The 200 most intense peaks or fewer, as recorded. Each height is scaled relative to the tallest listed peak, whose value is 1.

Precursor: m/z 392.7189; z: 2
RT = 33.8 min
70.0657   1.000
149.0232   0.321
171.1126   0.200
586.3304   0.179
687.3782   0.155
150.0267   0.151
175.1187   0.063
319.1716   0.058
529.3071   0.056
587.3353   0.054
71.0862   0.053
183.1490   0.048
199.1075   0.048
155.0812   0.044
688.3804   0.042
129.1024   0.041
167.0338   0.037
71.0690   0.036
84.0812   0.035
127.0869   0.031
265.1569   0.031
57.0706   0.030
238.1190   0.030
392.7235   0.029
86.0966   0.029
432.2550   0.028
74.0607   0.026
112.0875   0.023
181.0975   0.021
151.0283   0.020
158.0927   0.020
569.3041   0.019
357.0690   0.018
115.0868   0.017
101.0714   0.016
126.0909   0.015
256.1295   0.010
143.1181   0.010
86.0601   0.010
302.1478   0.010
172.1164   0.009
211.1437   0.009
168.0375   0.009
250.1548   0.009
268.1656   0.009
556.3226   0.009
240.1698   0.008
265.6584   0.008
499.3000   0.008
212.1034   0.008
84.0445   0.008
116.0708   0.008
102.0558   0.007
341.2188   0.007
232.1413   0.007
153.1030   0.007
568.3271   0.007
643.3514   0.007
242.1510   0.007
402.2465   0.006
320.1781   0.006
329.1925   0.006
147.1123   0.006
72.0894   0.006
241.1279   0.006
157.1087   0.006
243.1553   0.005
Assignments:
ion	m/z
y1 +K	147.11
y3 +RE	432.26
y4 +P	529.31
y4 2+	265.16
y5 +G	586.33
b2 +TP	199.11
b3 +G	256.13
y1-H2O	129.10
y5-NH3	569.30
b2-H2O	181.10
b3-H2O	238.12
a1	74.06
a2	171.11
int PG-CO	127.09
int PG	155.08
imm. P	70.07
imm. E-H2O	84.04
imm. K-NH3	84.08
imm. E	102.06
imm. R-NH3	112.09
imm. P isotope	71.07
a2 isotope	172.12
y4 2+ isotope	265.66
y5 isotope	587.34
Leading candidate: TPGPREK - good
Chemical formula: C33H57N11O11 | Calculated mass: 783.4239 Da | Precursor mass error: -0.8 ppm | Matched intensity: 60% | Source protein: Zinc finger protein 469 (ZNF469, Q96JG9) | Location: 527-533 | Organism: Homo sapiens | Measured neutral mass: 783.423 Da

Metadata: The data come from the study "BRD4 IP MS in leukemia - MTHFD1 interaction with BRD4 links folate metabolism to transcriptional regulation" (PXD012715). The sample analysed here came from Homo sapiens. Digested with trypsin. Acquisition details: instrument Q Exactive, fragmentation HCD.